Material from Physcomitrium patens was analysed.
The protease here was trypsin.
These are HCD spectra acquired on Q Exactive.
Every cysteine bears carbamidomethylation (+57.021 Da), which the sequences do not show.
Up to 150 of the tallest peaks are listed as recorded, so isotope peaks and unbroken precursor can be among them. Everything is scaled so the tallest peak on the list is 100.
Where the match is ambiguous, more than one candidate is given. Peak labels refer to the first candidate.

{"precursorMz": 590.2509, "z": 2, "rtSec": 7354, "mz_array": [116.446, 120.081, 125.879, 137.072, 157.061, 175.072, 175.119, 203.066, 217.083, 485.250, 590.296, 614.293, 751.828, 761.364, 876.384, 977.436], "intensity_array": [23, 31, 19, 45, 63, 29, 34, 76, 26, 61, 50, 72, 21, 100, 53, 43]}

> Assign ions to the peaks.
120.081: F immonium; 175.072: a2; 175.119: y1; 203.066: b2; 217.083: DT internal; 485.250: y3; 614.293: y4; 761.364: y5; 876.384: y6; 977.436: y7

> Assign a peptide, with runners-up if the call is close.
SDTDFEFYR [99%]

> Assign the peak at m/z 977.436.
The m/z 977.436 peak is y7, meaning the last 7 residues (TDFEFYR), charge 1+.

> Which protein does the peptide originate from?
26S proteasome regulatory subunit 6B homolog (LOC112291817, A0A2K1JGX3), residues 408 to 416; it is shared, with other genes numbering 3.